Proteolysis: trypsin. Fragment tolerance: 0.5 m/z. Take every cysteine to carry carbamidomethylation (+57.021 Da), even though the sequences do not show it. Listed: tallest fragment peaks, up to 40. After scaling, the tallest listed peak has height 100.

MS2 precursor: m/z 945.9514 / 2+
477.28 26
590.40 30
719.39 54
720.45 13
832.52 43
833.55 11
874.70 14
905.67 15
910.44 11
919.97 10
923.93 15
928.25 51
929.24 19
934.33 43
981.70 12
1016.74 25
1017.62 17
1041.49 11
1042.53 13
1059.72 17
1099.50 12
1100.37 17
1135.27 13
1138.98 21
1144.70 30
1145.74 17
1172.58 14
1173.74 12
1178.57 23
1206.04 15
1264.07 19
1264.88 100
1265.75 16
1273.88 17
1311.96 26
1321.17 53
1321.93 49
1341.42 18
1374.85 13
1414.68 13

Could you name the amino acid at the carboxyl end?
Arginine (R).

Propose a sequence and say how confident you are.
1. DGTENTEQALLEIYER(+10): 99%

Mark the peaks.
y3 = 477.28 | y4 = 590.40 | y5 = 719.39 | y5 13C = 720.45 | y6 = 832.52 | y6 13C = 833.55 | y8 = 1016.74 | y8 13C = 1017.62 | b10-H2O = 1041.49 | b10-NH3 = 1042.53 | y9 = 1144.70 | y9 13C = 1145.74 | b11 = 1172.58 | b11 13C = 1173.74 | y10 = 1273.88 | y11 = 1374.85 | b13 = 1414.68

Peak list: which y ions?
y3, y4, y5, y6, y8, y9, y10 and y11.

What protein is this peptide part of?
DNA-directed RNA polymerase subunit beta (rpoB, A6QEJ4), residues 224 to 239.

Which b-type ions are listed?
b11 and b13.

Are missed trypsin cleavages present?
Zero missed sites.